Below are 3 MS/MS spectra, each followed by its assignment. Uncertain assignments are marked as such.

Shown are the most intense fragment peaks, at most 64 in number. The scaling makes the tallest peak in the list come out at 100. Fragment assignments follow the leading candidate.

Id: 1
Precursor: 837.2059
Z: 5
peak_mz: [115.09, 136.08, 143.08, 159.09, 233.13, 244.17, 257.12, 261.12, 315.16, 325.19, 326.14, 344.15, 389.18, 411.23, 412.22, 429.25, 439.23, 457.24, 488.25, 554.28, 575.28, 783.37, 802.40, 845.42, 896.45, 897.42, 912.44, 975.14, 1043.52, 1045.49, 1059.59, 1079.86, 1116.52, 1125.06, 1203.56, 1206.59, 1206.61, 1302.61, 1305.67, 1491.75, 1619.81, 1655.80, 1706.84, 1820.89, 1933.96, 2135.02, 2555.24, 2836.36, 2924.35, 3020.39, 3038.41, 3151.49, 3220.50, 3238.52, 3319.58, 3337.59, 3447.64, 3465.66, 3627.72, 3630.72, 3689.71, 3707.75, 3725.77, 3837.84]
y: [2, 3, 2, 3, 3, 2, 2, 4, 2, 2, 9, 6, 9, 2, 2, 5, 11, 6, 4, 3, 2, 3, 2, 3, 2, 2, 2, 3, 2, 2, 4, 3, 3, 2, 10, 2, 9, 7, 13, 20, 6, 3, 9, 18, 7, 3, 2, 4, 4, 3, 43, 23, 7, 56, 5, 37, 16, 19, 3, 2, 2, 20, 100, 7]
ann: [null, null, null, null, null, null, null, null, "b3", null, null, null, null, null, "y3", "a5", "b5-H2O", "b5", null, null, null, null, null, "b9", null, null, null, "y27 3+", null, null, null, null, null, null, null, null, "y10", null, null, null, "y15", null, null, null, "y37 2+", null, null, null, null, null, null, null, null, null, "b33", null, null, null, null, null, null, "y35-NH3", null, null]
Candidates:
#1 SQVAAESTAGLDQQFVGLDLKSSDNQNGGGNTESILHFVF as its M+1 isotope 45%
#2 SQVAAESTAGLDQQFVGLDLKSSDNQN[+0.9840]GGGNTESILHFVF 10%
Either deamidation, or the instrument picked a heavier isotope.

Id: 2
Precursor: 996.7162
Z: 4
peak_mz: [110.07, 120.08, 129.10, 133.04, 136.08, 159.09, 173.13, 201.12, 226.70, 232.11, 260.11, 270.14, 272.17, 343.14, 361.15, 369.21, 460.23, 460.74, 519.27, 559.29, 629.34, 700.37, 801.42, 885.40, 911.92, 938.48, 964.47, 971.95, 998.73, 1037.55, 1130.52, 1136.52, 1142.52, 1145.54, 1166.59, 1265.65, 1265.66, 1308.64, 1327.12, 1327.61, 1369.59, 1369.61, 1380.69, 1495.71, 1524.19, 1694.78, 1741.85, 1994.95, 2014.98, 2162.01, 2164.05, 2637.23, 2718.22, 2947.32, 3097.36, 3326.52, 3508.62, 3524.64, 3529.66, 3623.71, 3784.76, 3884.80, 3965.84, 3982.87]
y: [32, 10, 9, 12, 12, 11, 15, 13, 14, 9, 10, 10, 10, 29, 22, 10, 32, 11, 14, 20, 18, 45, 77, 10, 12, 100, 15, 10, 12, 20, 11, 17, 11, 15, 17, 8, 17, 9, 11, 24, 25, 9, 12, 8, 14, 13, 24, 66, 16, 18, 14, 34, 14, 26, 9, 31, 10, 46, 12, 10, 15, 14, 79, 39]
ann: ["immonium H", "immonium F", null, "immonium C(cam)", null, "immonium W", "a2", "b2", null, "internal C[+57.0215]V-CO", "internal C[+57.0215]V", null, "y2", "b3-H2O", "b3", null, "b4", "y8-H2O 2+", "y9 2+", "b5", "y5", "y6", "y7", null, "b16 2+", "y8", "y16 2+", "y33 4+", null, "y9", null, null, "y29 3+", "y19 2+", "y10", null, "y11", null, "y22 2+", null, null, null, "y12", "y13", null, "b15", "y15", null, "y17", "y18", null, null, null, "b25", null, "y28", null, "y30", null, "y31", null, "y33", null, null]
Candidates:
#1 VTC[+57.0215]VVVDISKDDPEVQFSWFVDDVEVHTAQTQPR + a calcium ion in place of two protons (+37.947 Da) (site open) 90%

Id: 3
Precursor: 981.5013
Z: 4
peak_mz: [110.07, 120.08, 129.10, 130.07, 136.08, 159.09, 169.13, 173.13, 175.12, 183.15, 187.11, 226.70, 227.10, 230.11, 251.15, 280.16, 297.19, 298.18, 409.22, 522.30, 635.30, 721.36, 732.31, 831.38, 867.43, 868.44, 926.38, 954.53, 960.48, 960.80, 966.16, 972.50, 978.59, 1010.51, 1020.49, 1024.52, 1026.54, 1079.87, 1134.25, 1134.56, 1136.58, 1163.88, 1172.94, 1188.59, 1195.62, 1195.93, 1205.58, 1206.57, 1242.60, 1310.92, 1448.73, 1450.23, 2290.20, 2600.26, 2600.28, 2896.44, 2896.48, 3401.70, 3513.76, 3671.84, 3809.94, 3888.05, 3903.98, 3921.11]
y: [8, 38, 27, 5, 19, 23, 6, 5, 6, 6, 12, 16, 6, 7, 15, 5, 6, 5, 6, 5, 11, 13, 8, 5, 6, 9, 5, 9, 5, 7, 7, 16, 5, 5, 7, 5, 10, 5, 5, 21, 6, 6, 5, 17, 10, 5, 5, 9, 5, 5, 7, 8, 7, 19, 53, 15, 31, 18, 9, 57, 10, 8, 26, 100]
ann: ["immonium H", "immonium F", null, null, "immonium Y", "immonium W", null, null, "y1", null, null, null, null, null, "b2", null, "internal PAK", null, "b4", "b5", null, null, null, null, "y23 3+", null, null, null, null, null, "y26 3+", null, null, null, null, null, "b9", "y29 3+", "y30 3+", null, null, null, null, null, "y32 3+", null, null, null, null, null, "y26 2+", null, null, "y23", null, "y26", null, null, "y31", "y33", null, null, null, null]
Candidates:
#1 LHSAIYQNVPAKPGAC[+57.0215]GDSYAAQGWLAFIVEYIRR as its M+1 isotope 60%

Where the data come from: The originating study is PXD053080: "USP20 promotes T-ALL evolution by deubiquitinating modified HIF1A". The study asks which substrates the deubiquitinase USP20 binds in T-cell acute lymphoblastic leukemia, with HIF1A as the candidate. NP-40 lysis of USP20-Flag-overexpressing cells; anti-Flag or IgG immunoprecipitation with Protein A/G beads; tryptic digestion; nanoLC (EASY-nLC 1200, 25 cm C18, 90 min gradient) on an Orbitrap Exploris 480 with DDA HCD; MaxQuant search. The sample: organism: Homo sapiens; material: cell lysate immunoprecipitate; genotype: USP20-Flag overexpression; treatment: anti-Flag (USP20-Flag) pull-down. Digestion enzyme: trypsin. Mass spectrometer: Orbitrap Exploris 480. The software merged each recognised isotope cluster into one peak at charge 1.